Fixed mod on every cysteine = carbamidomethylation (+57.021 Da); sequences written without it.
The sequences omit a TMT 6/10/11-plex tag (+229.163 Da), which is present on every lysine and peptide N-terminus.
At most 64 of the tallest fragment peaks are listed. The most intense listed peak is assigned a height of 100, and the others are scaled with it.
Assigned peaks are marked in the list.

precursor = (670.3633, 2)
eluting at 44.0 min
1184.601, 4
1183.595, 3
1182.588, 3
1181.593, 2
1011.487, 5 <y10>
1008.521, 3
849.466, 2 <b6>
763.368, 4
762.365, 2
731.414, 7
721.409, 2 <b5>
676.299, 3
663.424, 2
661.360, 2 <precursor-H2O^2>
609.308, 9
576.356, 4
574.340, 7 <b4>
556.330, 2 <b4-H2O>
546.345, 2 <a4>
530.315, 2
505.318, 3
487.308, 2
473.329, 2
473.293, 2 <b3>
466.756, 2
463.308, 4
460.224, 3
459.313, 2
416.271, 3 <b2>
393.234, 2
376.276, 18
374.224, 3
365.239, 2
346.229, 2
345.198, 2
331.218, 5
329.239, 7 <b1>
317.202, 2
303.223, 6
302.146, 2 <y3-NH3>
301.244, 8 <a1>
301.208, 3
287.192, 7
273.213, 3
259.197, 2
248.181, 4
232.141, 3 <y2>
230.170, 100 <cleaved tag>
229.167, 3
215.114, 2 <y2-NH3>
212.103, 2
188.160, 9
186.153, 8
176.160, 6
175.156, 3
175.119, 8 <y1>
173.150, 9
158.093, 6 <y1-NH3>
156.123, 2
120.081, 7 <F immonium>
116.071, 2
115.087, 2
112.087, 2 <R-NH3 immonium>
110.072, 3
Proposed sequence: VSGTFQTASGR (very strong)
Mods: only the fixed ones
Formula: C54[13C]4H95N16[15N]O19
Monoisotopic mass: 1338.7095 Da
Bond coverage: 8 of 10
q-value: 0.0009

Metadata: Source organism: Emiliania huxleyi. Proteolytic enzyme: trypsin. Note that the data were acquired on Q Exactive HF with HCD fragmentation.